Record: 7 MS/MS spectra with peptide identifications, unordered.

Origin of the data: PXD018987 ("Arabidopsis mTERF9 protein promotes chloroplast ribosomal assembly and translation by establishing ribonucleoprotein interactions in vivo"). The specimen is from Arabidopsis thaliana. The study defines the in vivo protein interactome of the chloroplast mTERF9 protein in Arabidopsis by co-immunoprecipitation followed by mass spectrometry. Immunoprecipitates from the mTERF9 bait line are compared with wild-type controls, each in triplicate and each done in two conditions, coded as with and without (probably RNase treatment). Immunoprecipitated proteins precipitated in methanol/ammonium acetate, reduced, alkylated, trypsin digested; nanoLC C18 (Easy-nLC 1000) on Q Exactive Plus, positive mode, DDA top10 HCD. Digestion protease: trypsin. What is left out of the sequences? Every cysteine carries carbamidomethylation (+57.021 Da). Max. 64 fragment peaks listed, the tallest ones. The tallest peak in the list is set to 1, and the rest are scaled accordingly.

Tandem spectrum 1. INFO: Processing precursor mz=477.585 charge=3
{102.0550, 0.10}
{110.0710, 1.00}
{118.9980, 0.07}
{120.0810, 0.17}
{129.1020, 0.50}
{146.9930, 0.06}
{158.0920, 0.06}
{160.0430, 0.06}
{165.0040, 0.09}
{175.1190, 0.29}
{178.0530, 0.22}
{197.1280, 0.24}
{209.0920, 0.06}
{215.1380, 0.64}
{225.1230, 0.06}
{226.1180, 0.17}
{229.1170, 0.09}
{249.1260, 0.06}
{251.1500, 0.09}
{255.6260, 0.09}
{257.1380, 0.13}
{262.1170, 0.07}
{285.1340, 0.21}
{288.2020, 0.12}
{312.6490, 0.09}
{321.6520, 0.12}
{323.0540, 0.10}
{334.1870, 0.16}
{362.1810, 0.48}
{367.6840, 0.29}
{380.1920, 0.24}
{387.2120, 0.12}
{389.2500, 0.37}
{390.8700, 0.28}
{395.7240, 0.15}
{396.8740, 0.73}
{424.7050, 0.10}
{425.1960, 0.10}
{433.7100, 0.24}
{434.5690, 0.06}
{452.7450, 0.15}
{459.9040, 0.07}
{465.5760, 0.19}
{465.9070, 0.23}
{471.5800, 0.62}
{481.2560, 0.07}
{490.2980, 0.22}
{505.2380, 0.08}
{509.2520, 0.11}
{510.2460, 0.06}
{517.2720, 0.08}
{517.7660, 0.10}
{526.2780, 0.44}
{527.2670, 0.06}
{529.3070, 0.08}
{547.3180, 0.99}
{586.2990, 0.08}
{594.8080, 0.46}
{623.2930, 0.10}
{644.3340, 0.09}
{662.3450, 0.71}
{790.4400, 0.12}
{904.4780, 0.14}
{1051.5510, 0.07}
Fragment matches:
- y1 +R, 175.12
- y2 +I, 288.20
- y3 +T, 389.25
- y4 +T, 490.30
- y5 +G, 547.32
- y6 +D, 662.35
- y7 +K, 790.44
- y7 2+, 395.72
- y8 +N, 904.48
- y8 2+, 452.75
- y9 +F, 1051.55
- y9 2+, 526.28
- y10 2+ +H, 594.81
- y10 3+, 396.87
- y11 3+ +L, 434.57
- b3 +ELH, 380.19
- y1-NH3, 158.09
- y5-H2O, 529.31
- y6-H2O, 644.33
- y7-NH3 2+, 387.21
- y9-H2O 2+, 517.27
- y9-NH3 2+, 517.77
- y10-NH3 2+, 586.30
- b2-H2O, 225.12
- b3-H2O, 362.18
- b4-H2O, 509.25
- b5-H2O, 623.29
- b7-H2O 2+, 433.71
- a1, 102.06
- a2, 215.14
- prec-H2O 3+, 471.58
- internal LH, 251.15
- internal HF-CO, 257.14
- internal FN, 262.12
- internal HF, 285.13
- internal FNKD, 505.24
- imm H, 110.07
- imm F, 120.08
Putative peptide: ELHFNKDGTTIR
Est. probability: 0.99
PTMs: none
Share of listed intensity explained: 73%
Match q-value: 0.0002

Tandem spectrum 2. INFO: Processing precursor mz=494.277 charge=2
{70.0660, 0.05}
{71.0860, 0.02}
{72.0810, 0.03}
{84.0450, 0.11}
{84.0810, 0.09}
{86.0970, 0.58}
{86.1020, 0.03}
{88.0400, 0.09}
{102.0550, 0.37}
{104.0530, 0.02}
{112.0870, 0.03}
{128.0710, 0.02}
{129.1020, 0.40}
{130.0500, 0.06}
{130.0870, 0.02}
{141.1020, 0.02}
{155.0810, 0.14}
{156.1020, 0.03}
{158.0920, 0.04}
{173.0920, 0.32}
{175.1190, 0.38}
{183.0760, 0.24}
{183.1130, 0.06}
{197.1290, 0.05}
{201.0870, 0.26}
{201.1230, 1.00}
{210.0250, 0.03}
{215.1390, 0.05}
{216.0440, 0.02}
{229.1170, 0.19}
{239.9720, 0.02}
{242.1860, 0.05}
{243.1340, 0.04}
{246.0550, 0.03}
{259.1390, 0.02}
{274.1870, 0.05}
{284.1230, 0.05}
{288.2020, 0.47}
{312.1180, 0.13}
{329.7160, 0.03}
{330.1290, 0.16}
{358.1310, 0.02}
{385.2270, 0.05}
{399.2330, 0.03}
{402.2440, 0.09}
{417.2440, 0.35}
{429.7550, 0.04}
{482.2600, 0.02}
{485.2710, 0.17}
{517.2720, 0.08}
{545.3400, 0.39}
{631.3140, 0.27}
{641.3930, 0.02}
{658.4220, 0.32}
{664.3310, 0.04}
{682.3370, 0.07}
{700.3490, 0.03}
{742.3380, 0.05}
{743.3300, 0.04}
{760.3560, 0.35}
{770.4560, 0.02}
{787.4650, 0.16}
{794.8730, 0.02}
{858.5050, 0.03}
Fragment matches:
- y1 +R, 175.12
- y2 +I, 288.20
- y3 +E, 417.24
- y4 +K, 545.34
- y5 +L, 658.42
- y5 2+, 329.72
- y6 +E, 787.47
- y7 +A, 858.51
- y7 2+, 429.76
- b2 +EA, 201.09
- b3 +E, 330.13
- b6 +LKE, 700.35
- y1-NH3, 158.09
- y3-H2O, 399.23
- y5-NH3, 641.39
- y6-H2O 2+, 385.23
- b2-H2O, 183.08
- b3-H2O, 312.12
- b6-H2O, 682.34
- a1, 102.06
- a2, 173.09
- prec-H2O 2+, 485.27
- internal EL-CO, 215.14
- internal LK, 242.19
- internal EL, 243.13
- imm E-H2O, 84.05
- imm K-NH3, 84.08
- imm L/I, 86.10
- imm R-NH3, 112.09
Putative peptide: EAELKEIR
Est. probability: 0.99
PTMs: none
Share of listed intensity explained: 59%
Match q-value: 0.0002

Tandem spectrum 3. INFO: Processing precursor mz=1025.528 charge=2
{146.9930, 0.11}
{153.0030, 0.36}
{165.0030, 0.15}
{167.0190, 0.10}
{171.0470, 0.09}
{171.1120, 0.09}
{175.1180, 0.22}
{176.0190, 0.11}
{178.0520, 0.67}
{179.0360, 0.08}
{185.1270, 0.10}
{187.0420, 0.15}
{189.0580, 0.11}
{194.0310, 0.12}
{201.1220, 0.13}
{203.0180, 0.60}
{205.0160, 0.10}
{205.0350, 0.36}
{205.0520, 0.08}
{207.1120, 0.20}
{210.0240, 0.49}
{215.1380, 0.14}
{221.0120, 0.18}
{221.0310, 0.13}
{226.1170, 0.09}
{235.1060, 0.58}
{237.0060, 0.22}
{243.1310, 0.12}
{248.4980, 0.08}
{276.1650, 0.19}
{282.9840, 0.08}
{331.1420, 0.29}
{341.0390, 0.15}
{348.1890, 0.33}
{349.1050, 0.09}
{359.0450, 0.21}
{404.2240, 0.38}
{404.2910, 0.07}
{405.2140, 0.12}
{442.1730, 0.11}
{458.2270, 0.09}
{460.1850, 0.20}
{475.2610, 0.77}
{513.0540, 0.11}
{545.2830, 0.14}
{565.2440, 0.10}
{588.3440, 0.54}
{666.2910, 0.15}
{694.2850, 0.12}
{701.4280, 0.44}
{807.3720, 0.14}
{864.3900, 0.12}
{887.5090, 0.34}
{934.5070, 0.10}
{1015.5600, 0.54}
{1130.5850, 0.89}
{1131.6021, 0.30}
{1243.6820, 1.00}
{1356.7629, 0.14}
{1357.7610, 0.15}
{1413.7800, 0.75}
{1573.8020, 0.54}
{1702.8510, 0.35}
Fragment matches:
- y1 +R, 175.12
- y2 +T, 276.17
- y3 +Q, 404.22
- y4 +A, 475.26
- y5 +L, 588.34
- y6 +L, 701.43
- y7 +W, 887.51
- y8 +Q, 1015.56
- y9 +D, 1130.59
- y10 +I, 1243.68
- y11 +I, 1356.76
- y12 +G, 1413.78
- y13 +C, 1573.80
- y14 +E, 1702.85
- b2 +YA, 235.11
- b3 +I, 348.19
- b6 +ECG, 694.29
- b7 +I, 807.37
- y4-NH3, 458.23
- a2, 207.11
- a6, 666.29
- internal GI, 171.11
- internal AI, 185.13
- internal IE-CO, 215.14
- internal IE, 243.13
- internal CGI, 331.14
- internal IECG, 460.19
- y11 isotope, 1357.76
Putative peptide: YAIECGIIDQWLLAQTR
Est. probability: 0.99
PTMs: only the fixed ones
Share of listed intensity explained: 61%
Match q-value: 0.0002
Organism: Arabidopsis thaliana

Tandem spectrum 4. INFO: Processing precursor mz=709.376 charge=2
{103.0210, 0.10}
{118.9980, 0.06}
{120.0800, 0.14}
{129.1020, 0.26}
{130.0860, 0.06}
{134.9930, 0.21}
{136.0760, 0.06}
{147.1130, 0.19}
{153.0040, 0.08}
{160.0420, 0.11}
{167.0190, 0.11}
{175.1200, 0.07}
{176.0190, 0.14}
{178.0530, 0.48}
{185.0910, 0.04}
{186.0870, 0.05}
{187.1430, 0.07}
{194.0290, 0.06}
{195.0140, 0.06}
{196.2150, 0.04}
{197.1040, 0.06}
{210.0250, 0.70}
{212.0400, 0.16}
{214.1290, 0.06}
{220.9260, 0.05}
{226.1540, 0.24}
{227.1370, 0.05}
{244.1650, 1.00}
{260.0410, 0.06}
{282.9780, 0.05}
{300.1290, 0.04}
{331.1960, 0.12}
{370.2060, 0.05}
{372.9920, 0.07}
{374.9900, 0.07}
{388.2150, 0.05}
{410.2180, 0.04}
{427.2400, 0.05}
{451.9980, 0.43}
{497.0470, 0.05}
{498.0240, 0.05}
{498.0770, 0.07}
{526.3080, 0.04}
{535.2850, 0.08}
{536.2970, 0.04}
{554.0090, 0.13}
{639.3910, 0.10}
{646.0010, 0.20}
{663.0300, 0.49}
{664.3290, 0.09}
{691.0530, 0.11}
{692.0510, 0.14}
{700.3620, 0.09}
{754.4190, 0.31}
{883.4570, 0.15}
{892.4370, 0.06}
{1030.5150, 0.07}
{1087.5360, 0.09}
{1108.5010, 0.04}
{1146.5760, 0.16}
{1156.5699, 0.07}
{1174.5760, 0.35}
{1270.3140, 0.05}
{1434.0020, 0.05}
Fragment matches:
- y1 +K, 147.11
- y2 +P, 244.17
- y3 +S, 331.20
- y4 +G, 388.22
- y5 +F, 535.29
- y6 +E, 664.33
- y8 +LD, 892.44
- b2 +GR, 214.13
- b4 +NV, 427.24
- b5 +V, 526.31
- b6 +L, 639.39
- b7 +D, 754.42
- b8 +E, 883.46
- b9 +F, 1030.52
- b10 +G, 1087.54
- b11 +S, 1174.58
- y1-H2O, 129.10
- y1-NH3, 130.09
- y2-H2O, 226.15
- y2-NH3, 227.14
- y4-H2O, 370.21
- b2-NH3, 197.10
- b4-NH3, 410.22
- b11-H2O, 1156.57
- prec-H2O 2+, 700.36
- imm F, 120.08
Putative peptide: GRNVVLDEFGSPK
Est. probability: 0.99
PTMs: none
Share of listed intensity explained: 44%
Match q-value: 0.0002

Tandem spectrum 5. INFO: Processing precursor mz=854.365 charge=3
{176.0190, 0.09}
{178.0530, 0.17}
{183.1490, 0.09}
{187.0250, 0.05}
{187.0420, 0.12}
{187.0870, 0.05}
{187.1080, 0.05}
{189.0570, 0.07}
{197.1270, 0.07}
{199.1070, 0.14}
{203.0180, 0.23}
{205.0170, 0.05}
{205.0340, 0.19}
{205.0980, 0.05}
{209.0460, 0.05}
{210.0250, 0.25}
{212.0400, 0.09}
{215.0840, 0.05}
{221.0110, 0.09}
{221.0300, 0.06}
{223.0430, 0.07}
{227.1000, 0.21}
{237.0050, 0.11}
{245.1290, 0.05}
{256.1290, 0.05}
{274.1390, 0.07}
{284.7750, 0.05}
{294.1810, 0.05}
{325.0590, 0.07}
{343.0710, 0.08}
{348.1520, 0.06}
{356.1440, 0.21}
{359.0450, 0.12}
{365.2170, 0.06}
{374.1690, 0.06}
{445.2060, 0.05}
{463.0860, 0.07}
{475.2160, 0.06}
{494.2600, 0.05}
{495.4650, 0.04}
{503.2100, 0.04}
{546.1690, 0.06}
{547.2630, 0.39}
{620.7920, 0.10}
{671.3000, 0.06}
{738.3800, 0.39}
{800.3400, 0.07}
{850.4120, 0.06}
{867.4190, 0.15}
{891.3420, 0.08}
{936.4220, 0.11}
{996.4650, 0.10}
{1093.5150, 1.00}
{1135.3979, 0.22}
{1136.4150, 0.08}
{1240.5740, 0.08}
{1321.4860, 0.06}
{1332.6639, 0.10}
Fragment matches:
- y2 +FK, 294.18
- y3 +A, 365.22
- y4 +E, 494.26
- y6 +PF, 738.38
- y7 +E, 867.42
- y8 +E, 996.47
- y9 +P, 1093.52
- y9 2+, 547.26
- y10 +F, 1240.57
- y10 2+, 620.79
- b4, 475.22
- b8, 891.34
- b10 +ED, 1135.40
- b11 +W, 1321.49
- b2-H2O, 215.08
- a2, 205.10
- internal PE-CO, 199.11
- internal PE, 227.10
- internal FP, 245.13
- internal FEA, 348.15
- internal PEE, 356.14
- internal FPE, 374.17
- internal PFEA, 445.21
- internal FPEE, 503.21
Putative peptide: MTLEDDADEDWFPEEPFEAFK
Est. probability: 0.99
PTMs: none
Share of listed intensity explained: 55%
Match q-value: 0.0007

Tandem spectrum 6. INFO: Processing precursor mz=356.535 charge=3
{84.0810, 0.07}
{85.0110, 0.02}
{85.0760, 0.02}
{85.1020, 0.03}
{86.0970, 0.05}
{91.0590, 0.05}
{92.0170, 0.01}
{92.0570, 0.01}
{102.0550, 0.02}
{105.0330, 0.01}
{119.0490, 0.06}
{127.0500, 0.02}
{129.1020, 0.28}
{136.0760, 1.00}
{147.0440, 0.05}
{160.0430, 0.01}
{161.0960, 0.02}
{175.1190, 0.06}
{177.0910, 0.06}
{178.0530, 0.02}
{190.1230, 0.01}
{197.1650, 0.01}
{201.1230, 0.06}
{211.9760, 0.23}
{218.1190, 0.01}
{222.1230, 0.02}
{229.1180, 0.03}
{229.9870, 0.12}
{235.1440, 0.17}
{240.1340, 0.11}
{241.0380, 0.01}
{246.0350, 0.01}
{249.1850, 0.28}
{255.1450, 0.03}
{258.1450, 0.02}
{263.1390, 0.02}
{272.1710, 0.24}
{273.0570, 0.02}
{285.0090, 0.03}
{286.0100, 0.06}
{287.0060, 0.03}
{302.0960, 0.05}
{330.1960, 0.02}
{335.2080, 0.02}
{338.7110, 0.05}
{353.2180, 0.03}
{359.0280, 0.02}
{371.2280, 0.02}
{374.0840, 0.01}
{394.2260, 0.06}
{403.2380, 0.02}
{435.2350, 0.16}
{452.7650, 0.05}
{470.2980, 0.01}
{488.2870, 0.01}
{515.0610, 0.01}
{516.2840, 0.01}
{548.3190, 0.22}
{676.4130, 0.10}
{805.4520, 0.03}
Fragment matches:
- y1 +R, 175.12
- y2 +P, 272.17
- y3 +Y, 435.24
- y3 2+, 218.12
- y4 +L, 548.32
- y5 +K, 676.41
- y5 2+, 338.71
- y6 +E, 805.45
- y7 2+ +V, 452.77
- b2 +YV, 263.14
- y2-NH3, 255.15
- y5-NH3 2+, 330.20
- y6-H2O 2+, 394.23
- a2, 235.14
- internal VE-CO, 201.12
- internal VE, 229.12
- internal EK-H2O, 240.13
- internal EK, 258.15
- internal EKL-H2O, 353.22
- internal EKL, 371.23
- internal VEKL, 470.30
- imm K-NH3, 84.08
- imm L/I, 86.10
- imm E, 102.06
- imm Y, 136.08
Putative peptide: YVEKLYPR
Est. probability: 0.99
PTMs: none
Share of listed intensity explained: 61%
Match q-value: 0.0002

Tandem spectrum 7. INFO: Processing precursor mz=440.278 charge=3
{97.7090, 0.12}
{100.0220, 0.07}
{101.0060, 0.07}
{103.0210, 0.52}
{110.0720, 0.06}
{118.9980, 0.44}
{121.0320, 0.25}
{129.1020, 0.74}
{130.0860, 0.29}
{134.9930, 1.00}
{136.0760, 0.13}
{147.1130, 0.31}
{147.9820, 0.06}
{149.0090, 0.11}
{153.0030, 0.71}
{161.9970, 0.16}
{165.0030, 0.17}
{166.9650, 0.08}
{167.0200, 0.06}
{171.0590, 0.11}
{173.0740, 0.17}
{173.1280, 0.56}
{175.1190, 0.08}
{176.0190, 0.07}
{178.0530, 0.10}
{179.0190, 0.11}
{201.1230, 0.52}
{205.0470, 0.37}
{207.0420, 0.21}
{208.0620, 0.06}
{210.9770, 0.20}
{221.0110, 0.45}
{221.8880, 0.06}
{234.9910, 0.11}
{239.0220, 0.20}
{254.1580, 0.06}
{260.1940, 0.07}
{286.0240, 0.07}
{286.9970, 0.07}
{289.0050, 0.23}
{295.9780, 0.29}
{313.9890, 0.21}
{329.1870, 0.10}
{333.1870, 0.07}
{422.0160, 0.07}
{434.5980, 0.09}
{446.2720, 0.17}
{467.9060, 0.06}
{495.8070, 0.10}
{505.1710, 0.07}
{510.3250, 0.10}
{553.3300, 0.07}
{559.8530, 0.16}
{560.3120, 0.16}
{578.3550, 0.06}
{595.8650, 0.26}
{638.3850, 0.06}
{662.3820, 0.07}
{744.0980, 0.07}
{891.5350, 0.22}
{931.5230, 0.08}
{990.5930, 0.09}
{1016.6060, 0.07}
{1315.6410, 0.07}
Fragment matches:
- y1 +K, 147.11
- y2 +L, 260.19
- y6, 638.39
- y8 +PR, 891.54
- y8 2+, 446.27
- y9 +V, 990.59
- y9 2+, 495.81
- y11 2+ +SI, 595.87
- y1-H2O, 129.10
- y1-NH3, 130.09
- prec-NH3 3+, 434.60
Putative peptide: KSIVPRPPPSLK
Est. probability: 0.90
PTMs: none
Share of listed intensity explained: 20%
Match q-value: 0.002